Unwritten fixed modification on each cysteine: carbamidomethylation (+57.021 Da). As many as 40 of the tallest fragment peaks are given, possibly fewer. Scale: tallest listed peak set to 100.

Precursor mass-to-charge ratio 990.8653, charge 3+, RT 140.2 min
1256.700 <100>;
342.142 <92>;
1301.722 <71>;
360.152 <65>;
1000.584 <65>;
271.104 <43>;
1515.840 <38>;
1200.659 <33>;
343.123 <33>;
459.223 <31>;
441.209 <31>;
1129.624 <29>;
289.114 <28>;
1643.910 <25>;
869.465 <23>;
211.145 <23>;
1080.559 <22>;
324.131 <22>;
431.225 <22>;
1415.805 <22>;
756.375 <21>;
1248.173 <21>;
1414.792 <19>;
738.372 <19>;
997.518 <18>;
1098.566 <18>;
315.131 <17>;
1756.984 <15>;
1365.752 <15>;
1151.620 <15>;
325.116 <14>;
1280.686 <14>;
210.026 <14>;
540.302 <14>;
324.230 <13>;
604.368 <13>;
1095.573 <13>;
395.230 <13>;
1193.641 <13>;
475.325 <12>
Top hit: SNSAVPIISESELQTITAEPWLEISKK [0.99]
PTMs: none; Chemical formula: C132H216N32O45; Monoisotopic mass: 2969.5597 Da; Error: +4.8 ppm; Explained intensity: 79%; Bond coverage: 15 of 26; Order not shown by the fragments: S1-S3, P6-I7, I8-S9, E10-E12, P20-L22, I24-K27
Explained peaks:
- int. PI, 211.145
- b3-H2O, 271.104
- b3, 289.114
- int. PII, 324.230
- b4-H2O, 342.142
- b4-NH3, 343.123
- b4, 360.152
- a5, 431.225
- b5-H2O, 441.209
- b5, 459.223
- y4, 475.325
- int. PIISE, 540.302
- y5, 604.368
- b9, 869.465
- y8, 1000.584
- y9, 1129.624
- y20²⁺, 1151.620
- y10, 1200.659
- y22-NH3²⁺, 1248.173
- y22²⁺, 1256.700
- y11, 1301.722
- y12, 1414.792
- y12+i, 1415.805
- y13, 1515.840
- y14, 1643.910
- y15, 1756.984

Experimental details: This sample is of Staphylococcus aureus origin. Cytoplasmic protein extracts from cells grown 6 h, trypsin digestion, label-free spectral count nanoLC-MS/MS (TripleTOF 5600 or Q Exactive), in triplicate. Recorded for this sample: material: cytoplasmic proteins; method: label-free nanoLC-MS/MS. For digestion, trypsin was used.